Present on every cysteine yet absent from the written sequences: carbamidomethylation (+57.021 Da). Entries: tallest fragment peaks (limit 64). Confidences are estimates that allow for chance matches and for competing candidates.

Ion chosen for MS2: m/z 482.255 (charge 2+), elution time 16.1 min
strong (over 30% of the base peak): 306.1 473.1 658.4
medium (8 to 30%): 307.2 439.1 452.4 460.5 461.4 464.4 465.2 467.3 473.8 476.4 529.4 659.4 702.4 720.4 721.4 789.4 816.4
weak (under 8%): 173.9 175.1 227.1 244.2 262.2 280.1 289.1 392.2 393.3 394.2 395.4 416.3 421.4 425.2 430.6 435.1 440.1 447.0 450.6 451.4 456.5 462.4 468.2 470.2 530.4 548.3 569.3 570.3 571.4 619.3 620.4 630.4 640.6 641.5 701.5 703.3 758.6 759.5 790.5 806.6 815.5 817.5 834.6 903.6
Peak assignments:
y_1	175.1
y_2	306.1
y_3	435.1
y_4	548.3
y_5	619.3
y_6	720.4
y_7++	439.1
b_2	244.2
b_4	416.3
b_5	529.4
b_6	658.4
b_7	789.4
y_2-NH3	289.1
y_6-H2O	702.4
b_2-NH3	227.1
a_6	630.4
prec-H2O++	473.1
y_5 M+1	620.4
b_6 M+1	659.4
y_6 M+1	721.4
b_7 M+1	790.5
Shortlist: {"SRTALEMR": "99%"}
Chemical formula: C38H70N14O13S; Calculated mass: 962.4967 Da; Explained intensity: 59%; Protein: Large ribosomal subunit protein uL13 (rplM, P70974); Protein positions: 87-94; Species: Bacillus subtilis; Order taken from the database: none

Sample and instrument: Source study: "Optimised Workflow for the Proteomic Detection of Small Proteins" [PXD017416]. The origin of the sample is Bacillus subtilis subsp. subtilis str. 168. Recorded for this sample: strain: 168 trp+; material: cells; extract: Lys-C digest; method: LTQ Orbitrap Elite, CID. Fragmentation by CID. Fragment m/z values are accurate only to about 0.5.